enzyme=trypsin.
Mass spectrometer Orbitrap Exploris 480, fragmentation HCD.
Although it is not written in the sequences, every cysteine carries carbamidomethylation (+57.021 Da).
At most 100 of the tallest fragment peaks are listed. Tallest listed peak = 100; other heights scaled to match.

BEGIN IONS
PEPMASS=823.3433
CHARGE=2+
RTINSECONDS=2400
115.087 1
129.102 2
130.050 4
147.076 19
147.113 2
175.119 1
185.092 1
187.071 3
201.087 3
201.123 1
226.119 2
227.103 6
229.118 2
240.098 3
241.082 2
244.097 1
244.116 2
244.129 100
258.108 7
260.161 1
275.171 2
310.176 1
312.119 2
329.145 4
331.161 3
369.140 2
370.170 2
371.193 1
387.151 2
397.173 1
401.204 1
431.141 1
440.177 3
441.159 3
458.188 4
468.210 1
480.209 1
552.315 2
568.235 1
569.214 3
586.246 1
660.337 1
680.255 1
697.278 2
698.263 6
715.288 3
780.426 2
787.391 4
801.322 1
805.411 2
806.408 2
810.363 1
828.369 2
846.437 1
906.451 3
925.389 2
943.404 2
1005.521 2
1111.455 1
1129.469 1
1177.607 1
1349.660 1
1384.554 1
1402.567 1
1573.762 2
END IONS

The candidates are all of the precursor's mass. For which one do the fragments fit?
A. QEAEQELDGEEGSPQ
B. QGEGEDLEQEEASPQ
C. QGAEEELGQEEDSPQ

A.

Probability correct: 99%
Assigned peaks: 147.08: y1 | 244.13: y2 | 331.16: y3 | 258.11: b2 | 329.15: b3 | 458.19: b4 | 586.25: b5 | 715.29: b6 | 828.37: b7 | 943.40: b8 | 1129.47: b10 | 1402.57: b13 | 130.05: y1-NH3 | 226.12: y2-H2O | 227.10: y2-NH3 | 370.17: y4-H2O | 240.10: b2-H2O | 241.08: b2-NH3 | 312.12: b3-NH3 | 440.18: b4-H2O | 441.16: b4-NH3 | 568.24: b5-H2O | 569.21: b5-NH3 | 697.28: b6-H2O | 698.26: b6-NH3 | 810.36: b7-H2O | 925.39: b8-H2O | 1111.46: b10-H2O | 1384.55: b13-H2O | 185.09: int SP | 187.07: int GE | 201.09: int EA | 201.12: int LD-CO | 229.12: int LD | 369.14: int EQE-H2O | 371.19: int QEL | 387.15: int EQE | 431.14: int DGEE